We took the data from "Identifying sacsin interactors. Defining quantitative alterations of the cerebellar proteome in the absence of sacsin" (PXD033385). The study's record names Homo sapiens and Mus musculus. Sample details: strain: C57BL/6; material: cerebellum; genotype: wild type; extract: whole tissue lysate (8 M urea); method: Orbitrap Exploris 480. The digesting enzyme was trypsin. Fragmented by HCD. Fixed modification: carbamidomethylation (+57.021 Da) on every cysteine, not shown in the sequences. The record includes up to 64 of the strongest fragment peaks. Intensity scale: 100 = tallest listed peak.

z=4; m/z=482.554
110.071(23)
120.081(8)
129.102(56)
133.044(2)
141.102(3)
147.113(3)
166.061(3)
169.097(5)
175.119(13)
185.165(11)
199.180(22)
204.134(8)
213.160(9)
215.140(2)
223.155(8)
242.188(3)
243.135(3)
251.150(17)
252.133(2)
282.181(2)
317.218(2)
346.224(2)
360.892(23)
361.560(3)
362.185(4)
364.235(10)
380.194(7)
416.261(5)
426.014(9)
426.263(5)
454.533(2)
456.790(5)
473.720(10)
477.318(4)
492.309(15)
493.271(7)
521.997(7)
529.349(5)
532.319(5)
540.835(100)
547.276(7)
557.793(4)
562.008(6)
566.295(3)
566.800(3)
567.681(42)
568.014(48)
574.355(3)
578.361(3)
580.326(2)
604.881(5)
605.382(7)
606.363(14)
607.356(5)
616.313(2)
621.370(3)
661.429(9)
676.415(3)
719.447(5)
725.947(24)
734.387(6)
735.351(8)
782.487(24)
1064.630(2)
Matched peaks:
540.835	y9++
568.014	y14+++ iso1
567.681	y14+++
782.487	y13++
725.947	y12++
110.071	immonium H
360.892	y9+++
199.180	a2
251.150	internal-IH
492.309	y8++
606.363	b5
175.119	y1
364.235	b3
426.014	y14++++
661.429	y11++
223.155	internal-IH-CO
605.382	y15+++
380.194	internal-HLE
521.997	y13+++
604.881	y10++
719.447	b6
456.790	y7++
169.097	internal-PA
426.263	y14++++ iso1
529.349	y4
532.319	y9-NH3++
362.185	internal-HLE-H2O
477.318	b4
141.102	internal-PA-CO
243.135	internal-LE
242.188	internal-IK
215.140	internal-LE-CO
346.224	b3-H2O
282.181	internal-PAI
First choice: LIHLEIKPAIRNQIIR
ID confidence: confident
Mods: none; Formula: C88H155N27O21; Calculated monoisotopic mass: 1926.1891 Da; Backbone bonds with an ion: 11 of 15